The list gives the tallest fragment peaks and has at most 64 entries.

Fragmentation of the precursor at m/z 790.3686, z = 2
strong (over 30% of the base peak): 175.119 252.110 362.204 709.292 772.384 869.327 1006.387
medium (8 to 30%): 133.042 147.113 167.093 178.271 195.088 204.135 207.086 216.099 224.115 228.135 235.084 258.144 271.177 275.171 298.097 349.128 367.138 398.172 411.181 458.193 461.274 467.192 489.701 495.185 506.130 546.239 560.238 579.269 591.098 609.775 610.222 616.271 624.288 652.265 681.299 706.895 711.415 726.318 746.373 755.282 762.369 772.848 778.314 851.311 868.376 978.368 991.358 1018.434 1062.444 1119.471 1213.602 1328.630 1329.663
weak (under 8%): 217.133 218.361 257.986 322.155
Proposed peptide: [+57.0215]-GHDENVC[+57.0215]HLVSQK - 45%; or GH[+57.0215]DENVC[+57.0215]HLVSQK - 30%
Same sequence; the site is what is uncertain.
Interpreted peaks, taking the likeliest candidate: immonium C(cam) = 133.042; y1+ = 147.113; int(SQ) = 216.099; a2+ = 224.115; b2+ = 252.110; y2-NH3+ = 258.144; y2+ = 275.171; int(C[+57.0215]H) = 298.097; b3-H2O+ = 349.128; y3+ = 362.204; b3+ = 367.138; int(C[+57.0215]HL) = 411.181; int(DENV) = 458.193; y4+ = 461.274; b8-NH3++ = 495.185; b9++ = 560.238; b10++ = 609.775; b5+ = 610.222; a6+ = 681.299; b6+ = 709.292; y6+ = 711.415; b7-H2O+ = 851.311; b7+ = 869.327; b8+ = 1006.387; b9+ = 1119.471; y10+ = 1213.602; y11+ = 1328.630

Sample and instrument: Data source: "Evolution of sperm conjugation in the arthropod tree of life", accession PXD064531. The digestion used trypsin. Instrument: Orbitrap Fusion Lumos.